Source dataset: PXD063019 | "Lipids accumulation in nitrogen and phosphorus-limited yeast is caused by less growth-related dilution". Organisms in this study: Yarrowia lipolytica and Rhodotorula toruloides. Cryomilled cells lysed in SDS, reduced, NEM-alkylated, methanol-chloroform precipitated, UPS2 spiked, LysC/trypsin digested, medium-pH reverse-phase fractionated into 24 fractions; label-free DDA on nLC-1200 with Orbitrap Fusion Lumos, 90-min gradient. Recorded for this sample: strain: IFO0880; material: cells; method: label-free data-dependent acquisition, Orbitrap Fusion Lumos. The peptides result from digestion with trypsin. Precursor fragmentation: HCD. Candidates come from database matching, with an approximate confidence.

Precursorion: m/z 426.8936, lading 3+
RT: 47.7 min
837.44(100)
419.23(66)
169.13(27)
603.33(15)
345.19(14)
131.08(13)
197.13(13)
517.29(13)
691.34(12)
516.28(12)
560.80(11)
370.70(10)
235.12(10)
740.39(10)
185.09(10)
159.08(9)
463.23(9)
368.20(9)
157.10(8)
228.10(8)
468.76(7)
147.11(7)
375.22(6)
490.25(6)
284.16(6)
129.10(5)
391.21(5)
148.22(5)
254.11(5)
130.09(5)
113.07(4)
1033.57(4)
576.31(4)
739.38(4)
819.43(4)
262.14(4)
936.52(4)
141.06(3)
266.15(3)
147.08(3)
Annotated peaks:
837.44	y7
419.23	y7++
169.13	PV-CO internal
603.33	y5
345.19	y9+++
131.08	a2
197.13	PV internal
517.29	y9++
691.34	PHLDLD internal
560.80	y10++
370.70	y6++
235.12	PH internal
740.39	y6
185.09	SP internal
159.08	b2
463.23	PHLD internal
157.10	SP-CO internal
228.10	b3-H2O
468.76	y8++
147.11	y1
375.22	y3
490.25	y4
284.16	SPV internal
129.10	y1-H2O
130.09	y1-NH3
1033.57	y9
576.31	PHLDL internal
819.43	y7-H2O
262.14	y2
936.52	y8
141.06	b2-H2O
266.15	SPV-H2O internal
Proposed sequence: ASSPVPHLDLDK
ID confidence: 0.99
Mods: none | Elemental formula: C56H91N15O19 | Precursor mass error: -2.0 ppm | Share of listed intensity explained: 90% | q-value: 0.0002 | Order not fixed by the main ion series: A1-S2